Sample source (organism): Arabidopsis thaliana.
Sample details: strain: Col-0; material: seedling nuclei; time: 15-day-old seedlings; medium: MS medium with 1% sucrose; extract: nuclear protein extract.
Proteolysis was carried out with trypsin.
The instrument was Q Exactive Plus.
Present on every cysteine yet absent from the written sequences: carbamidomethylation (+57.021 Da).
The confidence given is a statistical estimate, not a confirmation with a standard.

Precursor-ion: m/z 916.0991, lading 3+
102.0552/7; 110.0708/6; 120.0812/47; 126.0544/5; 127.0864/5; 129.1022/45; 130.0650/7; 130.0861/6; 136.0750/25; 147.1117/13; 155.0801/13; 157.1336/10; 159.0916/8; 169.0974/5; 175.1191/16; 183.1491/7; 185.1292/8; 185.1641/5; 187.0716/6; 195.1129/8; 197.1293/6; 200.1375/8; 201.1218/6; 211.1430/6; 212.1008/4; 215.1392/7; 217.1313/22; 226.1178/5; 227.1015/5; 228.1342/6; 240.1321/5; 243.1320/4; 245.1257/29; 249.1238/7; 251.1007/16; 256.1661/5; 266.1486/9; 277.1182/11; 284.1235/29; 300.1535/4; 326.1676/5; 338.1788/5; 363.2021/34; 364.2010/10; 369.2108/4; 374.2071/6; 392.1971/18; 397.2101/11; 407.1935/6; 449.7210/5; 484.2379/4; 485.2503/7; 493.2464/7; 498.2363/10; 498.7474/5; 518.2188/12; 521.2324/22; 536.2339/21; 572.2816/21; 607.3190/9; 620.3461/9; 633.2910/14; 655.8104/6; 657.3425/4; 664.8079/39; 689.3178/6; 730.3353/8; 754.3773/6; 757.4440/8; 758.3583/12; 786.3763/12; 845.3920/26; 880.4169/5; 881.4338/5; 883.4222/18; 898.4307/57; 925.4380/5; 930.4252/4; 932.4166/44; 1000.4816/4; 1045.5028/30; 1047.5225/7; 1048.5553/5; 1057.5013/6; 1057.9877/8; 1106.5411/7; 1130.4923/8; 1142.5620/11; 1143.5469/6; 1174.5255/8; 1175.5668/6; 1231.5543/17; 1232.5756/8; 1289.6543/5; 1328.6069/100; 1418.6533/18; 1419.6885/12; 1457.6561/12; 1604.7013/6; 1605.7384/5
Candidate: DYKEPPPAPFFEPGELSSWSFYR
Confidence: high
Formula: C132H176N28O37; Theoretical neutral mass: 2745.2751 Da; Precursor mass error: +0.1 ppm; Intensity explained: 69%; Bonds covered: 18 of 22; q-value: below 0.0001; Species: Arabidopsis thaliana; Neutral mass: 2745.275 Da; Order not shown by the fragments: D1-K3, P7-A8, G14-E15
Matched peaks:
102.0552,imm E
120.0812,imm F
127.0864,int. PG-CO
136.0750,imm Y
155.0801,int. PG
159.0916,imm W
169.0974,int. PA
175.1191,y1
187.0716,int. GE
195.1129,int. PP
201.1218,int. LS
217.1313,int. PF-CO
227.1015,int. EP
243.1320,y3²⁺
245.1257,int. PF
249.1238,int. FE-CO
251.1007,a2
266.1486,int. PPA
277.1182,int. FE
284.1235,int. EPG
300.1535,int. GEL
338.1788,y2
363.2021,int. PPPA
392.1971,int. PFF
397.2101,int. PGEL
407.1935,b3
449.7210,b8²⁺
484.2379,int. PGELS
485.2503,y3
498.2363,b9²⁺
518.2188,b4-H2O
536.2339,b4
572.2816,y4
607.3190,int. PPPAPF
633.2910,b5
655.8104,y11-H2O²⁺
664.8079,y11²⁺
730.3353,b6
758.3583,y5
845.3920,y6
880.4169,b8-H2O
898.4307,b8
932.4166,y7
1000.4816,y17-NH3²⁺
1045.5028,y8
1057.5013,y18²⁺
1142.5620,b10
1231.5543,y10
1328.6069,y11
1418.6533,b12
1457.6561,y12